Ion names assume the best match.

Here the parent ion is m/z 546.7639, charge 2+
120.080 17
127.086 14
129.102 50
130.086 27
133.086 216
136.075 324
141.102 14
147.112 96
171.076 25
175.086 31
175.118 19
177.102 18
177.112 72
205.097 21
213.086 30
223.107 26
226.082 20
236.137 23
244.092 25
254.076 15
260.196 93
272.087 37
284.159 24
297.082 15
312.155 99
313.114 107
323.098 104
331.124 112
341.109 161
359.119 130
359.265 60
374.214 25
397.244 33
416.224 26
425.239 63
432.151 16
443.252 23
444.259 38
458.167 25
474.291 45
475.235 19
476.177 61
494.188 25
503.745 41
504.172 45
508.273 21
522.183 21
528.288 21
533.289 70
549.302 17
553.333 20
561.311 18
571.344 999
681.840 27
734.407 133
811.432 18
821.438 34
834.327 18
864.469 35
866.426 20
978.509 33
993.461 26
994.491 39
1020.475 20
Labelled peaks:
571.34 → y5
136.08 → Y immonium
341.11 → b3-H2O
734.41 → y6
359.12 → b3
331.12 → a3
312.16 → internal PDV
147.11 → y1
260.20 → y2
425.24 → internal PDVL
359.27 → y3
129.10 → y1-H2O
504.17 → b4-H2O
474.29 → y4
213.09 → internal PD
130.09 → y1-NH3
244.09 → b2
494.19 → a4
522.18 → b4
226.08 → b2-H2O
553.33 → y5-H2O
Likeliest peptide: ENDYPDVLK - near certain
PTMs: none; Mass error: -0.2 ppm; Matched intensity: 63%; Backbone bonds with an ion: 7 of 8; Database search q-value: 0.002; Protein: Protein diaphanous homolog 1 (DIAPH1, O60610); Position in protein: 1028-1036; Precursor neutral mass: 1091.513 Da; Termini: one end was not made by the enzyme; Residues whose order the peaks leave open: E1-N2

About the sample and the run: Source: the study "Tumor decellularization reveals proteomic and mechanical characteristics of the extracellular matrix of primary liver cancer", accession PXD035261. In terms of species, the sample is from Homo sapiens. The protein sample was treated with trypsin for digestion. The spectra come from Orbitrap Fusion Lumos, and fragmentation was by HCD.